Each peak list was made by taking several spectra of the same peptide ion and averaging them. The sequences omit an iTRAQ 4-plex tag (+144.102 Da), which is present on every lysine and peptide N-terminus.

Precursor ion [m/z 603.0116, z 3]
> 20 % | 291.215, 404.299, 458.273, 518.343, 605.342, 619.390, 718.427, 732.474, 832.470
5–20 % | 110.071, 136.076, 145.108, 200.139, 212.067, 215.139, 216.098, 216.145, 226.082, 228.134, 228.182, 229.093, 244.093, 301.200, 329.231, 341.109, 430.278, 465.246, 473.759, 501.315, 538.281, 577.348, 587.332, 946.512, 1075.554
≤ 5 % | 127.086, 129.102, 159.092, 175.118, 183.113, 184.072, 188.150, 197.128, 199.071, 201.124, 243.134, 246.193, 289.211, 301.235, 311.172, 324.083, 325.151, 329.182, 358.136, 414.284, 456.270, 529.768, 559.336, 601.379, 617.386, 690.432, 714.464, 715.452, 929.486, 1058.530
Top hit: ALEFLNNELTNIK (99%)
Molecular formula: C76[13C]6H135N19[15N]2O24
Calculated monoisotopic mass: 1806.0131 Da
Matched intensity: 84%
Order taken from the database: none
Assignments:
* 291.215 = y1
* 404.299 = y2
* 518.343 = y3
* 619.390 = y4
* 732.474 = y5
* 216.145 = b1
* 329.231 = b2
* 458.273 = b3
* 605.342 = b4
* 718.427 = b5
* 832.470 = b6
* 946.512 = b7
* 1075.554 = b8
* 501.315 = y3-NH3
* 601.379 = y4-H2O
* 714.464 = y5-H2O
* 715.452 = y5-NH3
* 587.332 = b4-H2O
* 929.486 = b7-NH3
* 1058.530 = b8-NH3
* 188.150 = a1
* 301.235 = a2
* 430.278 = a3
* 577.348 = a4
* 690.432 = a5
* 197.128 = internal LT-H2O
* 200.139 = internal LN-CO
* 215.139 = internal LT
* 216.098 = internal TN
* 226.082 = internal NE-H2O
* 228.134 = internal LN
* 229.093 = internal NN
* 243.134 = internal LE
* 244.093 = internal NE
* 311.172 = internal LTN-H2O
* 329.182 = internal LTN
* 358.136 = internal NNE
* 145.108 = intact tag

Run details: Source organism: Plasmodium falciparum. Fragmentation by HCD.